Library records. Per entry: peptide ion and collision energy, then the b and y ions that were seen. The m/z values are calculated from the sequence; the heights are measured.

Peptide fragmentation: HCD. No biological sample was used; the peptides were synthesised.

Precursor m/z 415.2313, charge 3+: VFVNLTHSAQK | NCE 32
mz:147.113 int:34 "y1"
mz:247.144 int:72 "b2"
mz:275.171 int:10 "y2"
mz:285.653 int:11 "y5^2+"
mz:336.177 int:16 "y6^2+"
mz:346.213 int:22 "b3"
mz:392.719 int:12 "y7^2+"
mz:433.241 int:68 "y4"
mz:449.743 int:33 "b8^2+"
mz:499.275 int:20 "y9^2+"
mz:570.299 int:72 "y5"
mz:572.809 int:5 "y10^2+"
mz:671.347 int:100 "y6"
mz:784.431 int:44 "y7"
mz:898.478 int:72 "b8"
mz:997.543 int:6 "y9"

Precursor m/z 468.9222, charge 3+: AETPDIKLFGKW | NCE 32
mz:201.087 int:100 "b2"
mz:205.097 int:35 "y1"
mz:302.135 int:12 "b3"
mz:333.192 int:33 "y2"
mz:389.734 int:10 "y6^2+"
mz:390.214 int:24 "y3"
mz:446.276 int:35 "y7^2+"
mz:503.790 int:11 "y8^2+"
mz:537.282 int:35 "y4"
mz:552.316 int:92 "y9^2+"
mz:602.840 int:22 "y10^2+"
mz:650.366 int:39 "y5"
mz:778.461 int:32 "y6"
mz:891.545 int:25 "y7"
mz:1006.572 int:21 "y8"
mz:1103.625 int:10 "y9"

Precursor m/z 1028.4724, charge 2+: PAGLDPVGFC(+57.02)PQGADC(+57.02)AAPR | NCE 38
mz:169.097 int:54 "b2"
mz:175.119 int:11 "y1"
mz:226.119 int:89 "b3"
mz:272.172 int:26 "y2"
mz:339.203 int:23 "b4"
mz:343.209 int:10 "y3"
mz:414.246 int:9 "y4"
mz:454.230 int:90 "b5"
mz:521.740 int:4 "y10^2+"
mz:551.282 int:4 "b6"
mz:574.277 int:91 "y5"
mz:601.756 int:3 "y11^2+"
mz:650.351 int:3 "b7"
mz:689.304 int:11 "y6"
mz:760.341 int:4 "y7"
mz:817.362 int:25 "y8"
mz:945.421 int:8 "y9"
mz:1042.474 int:100 "y10"
mz:1202.504 int:40 "y11"
mz:1349.573 int:20 "y12"
mz:1406.594 int:55 "y13"
mz:1505.662 int:9 "y14"
mz:1602.715 int:40 "y15"
mz:1717.742 int:3 "y16"